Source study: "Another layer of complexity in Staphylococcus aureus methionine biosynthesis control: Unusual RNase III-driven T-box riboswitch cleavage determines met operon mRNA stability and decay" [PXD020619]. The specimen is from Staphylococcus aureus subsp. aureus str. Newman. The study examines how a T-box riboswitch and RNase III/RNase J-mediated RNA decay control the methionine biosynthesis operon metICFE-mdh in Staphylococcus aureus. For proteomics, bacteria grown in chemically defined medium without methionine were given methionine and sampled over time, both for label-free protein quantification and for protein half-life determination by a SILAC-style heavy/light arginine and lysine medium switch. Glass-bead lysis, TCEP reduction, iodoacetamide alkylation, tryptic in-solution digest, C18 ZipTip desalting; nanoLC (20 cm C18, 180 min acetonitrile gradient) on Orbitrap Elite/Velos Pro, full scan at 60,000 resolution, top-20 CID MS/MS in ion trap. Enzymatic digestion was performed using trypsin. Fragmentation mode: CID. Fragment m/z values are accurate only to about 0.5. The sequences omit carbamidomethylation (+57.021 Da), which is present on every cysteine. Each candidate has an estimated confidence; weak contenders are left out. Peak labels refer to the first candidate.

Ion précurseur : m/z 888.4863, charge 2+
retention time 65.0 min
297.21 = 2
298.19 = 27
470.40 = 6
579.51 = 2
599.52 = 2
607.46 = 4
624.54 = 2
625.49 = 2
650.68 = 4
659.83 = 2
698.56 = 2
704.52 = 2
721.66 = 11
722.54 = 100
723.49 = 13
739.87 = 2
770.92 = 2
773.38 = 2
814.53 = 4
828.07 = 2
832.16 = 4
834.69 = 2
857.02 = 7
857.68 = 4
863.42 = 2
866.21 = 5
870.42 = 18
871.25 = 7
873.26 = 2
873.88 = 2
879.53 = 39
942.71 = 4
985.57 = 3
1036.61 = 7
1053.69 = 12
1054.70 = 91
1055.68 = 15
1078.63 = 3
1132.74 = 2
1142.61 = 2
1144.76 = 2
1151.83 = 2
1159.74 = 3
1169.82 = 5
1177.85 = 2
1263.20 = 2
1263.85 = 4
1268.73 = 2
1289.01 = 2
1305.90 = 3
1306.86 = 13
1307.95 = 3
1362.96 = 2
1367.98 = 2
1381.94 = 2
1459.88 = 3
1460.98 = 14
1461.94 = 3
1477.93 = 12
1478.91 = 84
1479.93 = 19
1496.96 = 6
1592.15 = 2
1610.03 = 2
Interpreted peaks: 298.19 y2+ +LR[Label:13C(6)15N(4)], 470.40 y4+ +GD, 599.52 y5+ +E, 698.56 y6+ +V, 834.69 y7+ +K[Label:13C(6)15N(2)], 1054.70 y9+ +GY, 1169.82 y10+ +D, 1367.98 y12+ +VV, 1496.96 y13+ +E, 832.16 y14++ +R[Label:13C(6)15N(4)], 607.46 b5+, 722.54 b6+ +D, 942.71 b8+ +GY, 1078.63 b9+ +K[Label:13C(6)15N(2)], 1177.85 b10+ +V, 1306.86 b11+ +E, 1478.91 b13+ +GD, 1036.61 y9-H2O+, 1151.83 y10-H2O+, 704.52 b6-H2O+, 1159.74 b10-H2O+, 1460.98 b13-H2O+, 579.51 a5+, 879.53 prec-H2O++, 723.49 b6+ isotope, 1055.68 y9+ isotope, 1307.95 b11+ isotope, 1479.93 b13+ isotope
Proposed sequence: IR[Label:13C(6)15N(4)]EVVDGYK[Label:13C(6)15N(2)]VEGDLR[Label:13C(6)15N(4)]
Certainty: very high, 99%
Modified residues: a heavy SILAC label on R2, a heavy SILAC label on K9 and a heavy SILAC label on R15; Molecular formula: C58[13C]18H126N12[15N]10O25; Theoretical neutral mass: 1774.9572 Da; Precursor error: +0.5 ppm; Cleavages seen: 10 of 14; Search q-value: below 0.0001; Source protein: Small ribosomal subunit protein uS13 (rpsM, A6QJ68); Location: 56-70; Taxon: Staphylococcus aureus; Precursor neutral mass: 1774.958 Da; Residues the ladder does not order: G7-Y8, G12-D13, L14-R15